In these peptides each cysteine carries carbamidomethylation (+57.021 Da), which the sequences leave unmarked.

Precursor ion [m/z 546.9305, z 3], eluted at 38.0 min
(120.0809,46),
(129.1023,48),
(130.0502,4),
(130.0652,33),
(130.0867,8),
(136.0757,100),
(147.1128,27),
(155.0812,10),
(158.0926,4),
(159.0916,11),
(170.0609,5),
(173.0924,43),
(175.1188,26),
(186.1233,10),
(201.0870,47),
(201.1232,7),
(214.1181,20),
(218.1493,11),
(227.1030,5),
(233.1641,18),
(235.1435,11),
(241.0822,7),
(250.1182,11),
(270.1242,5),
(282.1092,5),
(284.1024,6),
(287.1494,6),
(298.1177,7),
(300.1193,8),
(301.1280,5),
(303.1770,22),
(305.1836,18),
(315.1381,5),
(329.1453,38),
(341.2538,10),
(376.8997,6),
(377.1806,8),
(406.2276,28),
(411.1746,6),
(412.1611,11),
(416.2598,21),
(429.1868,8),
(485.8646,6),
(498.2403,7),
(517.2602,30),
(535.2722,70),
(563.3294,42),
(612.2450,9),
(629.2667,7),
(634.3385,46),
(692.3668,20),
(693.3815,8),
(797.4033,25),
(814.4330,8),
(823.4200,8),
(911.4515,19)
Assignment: AEQWNVNYVETSAK (99%)
PTMs: none | Molecular formula: C72H107N19O25 | Mass error: +0.7 ppm | Matched intensity: 62% | Bond coverage: 11 of 13 | Taxon: Homo sapiens | Observed mass: 1637.770 Da | Order not fixed by the main ion series: A1-E2, W4-N5
Peak identities:
m/z 136.0757: imm. Y
m/z 535.2722: y5
m/z 129.1023: y1-H2O
m/z 201.0870: b2
m/z 634.3385: y6
m/z 173.0924: a2
m/z 329.1453: b3
m/z 517.2602: y5-H2O
m/z 406.2276: y4
m/z 147.1128: y1
m/z 797.4033: y7
m/z 214.1181: int. NV
m/z 911.4515: y8
m/z 305.1836: y3
m/z 218.1493: y2
m/z 159.0916: imm. W
m/z 186.1233: int. NV-CO
m/z 612.2450: b5-NH3
m/z 377.1806: int. VNY
m/z 429.1868: int. QWN
m/z 130.0867: y1-NH3
m/z 201.1232: y2-NH3
m/z 629.2667: b5
m/z 301.1280: int. WN
Further peaks fit a co-eluting peptide: KLVSQEEMEFIQR, 3+, precursor 546.28. Ions: y1 175.1188, y2 303.1770, b3 341.2538, y3 416.2598, y4 563.3294, b7 814.4330

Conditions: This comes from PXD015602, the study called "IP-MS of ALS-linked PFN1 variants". In terms of species, the sample is from Homo sapiens. enzyme=trypsin. Which instrument and fragmentation? Q Exactive and HCD.